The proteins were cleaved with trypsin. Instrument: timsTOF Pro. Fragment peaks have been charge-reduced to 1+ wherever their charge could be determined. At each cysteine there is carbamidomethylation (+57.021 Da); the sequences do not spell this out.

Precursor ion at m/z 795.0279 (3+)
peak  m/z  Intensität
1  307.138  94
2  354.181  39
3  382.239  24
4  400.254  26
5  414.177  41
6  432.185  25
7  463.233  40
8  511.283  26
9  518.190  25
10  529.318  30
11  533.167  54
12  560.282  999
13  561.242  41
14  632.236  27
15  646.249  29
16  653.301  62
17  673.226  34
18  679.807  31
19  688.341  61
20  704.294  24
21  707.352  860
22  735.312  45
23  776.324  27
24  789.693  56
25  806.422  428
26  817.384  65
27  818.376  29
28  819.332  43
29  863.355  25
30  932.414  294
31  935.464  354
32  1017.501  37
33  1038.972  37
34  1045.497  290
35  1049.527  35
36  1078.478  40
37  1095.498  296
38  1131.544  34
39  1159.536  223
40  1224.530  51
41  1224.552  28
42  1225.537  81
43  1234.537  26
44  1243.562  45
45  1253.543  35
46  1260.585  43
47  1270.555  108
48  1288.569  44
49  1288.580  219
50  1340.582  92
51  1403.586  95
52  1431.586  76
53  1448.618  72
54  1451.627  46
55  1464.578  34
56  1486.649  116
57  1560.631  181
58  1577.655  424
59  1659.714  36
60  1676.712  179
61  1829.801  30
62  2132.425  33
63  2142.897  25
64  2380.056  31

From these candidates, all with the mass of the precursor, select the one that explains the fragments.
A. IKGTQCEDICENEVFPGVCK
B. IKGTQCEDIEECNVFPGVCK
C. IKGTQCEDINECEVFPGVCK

(C)

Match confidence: 99%
Peak identities: 463.233 is y(4), 560.282 is y(5), 707.352 is y(6), 354.181 is y(6)++, 806.422 is y(7), 935.464 is y(8), 1095.498 is y(9), 1224.530 is y(10), 400.254 is b(4), 688.341 is b(6), 817.384 is b(7), 932.414 is b(8), 1045.497 is b(9), 1159.536 is b(10), 1288.580 is b(11), 1448.618 is b(12), 1577.655 is b(13), 1676.712 is b(14), 1038.972 is b(18)++, 1078.478 is y(9)-NH3, 382.239 is b(4)-H2O, 511.283 is b(5)-NH3, 1270.555 is b(11)-H2O, 1431.586 is b(12)-NH3, 1560.631 is b(13)-NH3, 1659.714 is b(14)-NH3, 1017.501 is a(9), 1131.544 is a(10), 1260.585 is a(11), 414.177 is internal-PGVC, 518.190 is internal-CEDI, 533.167 is internal-QCED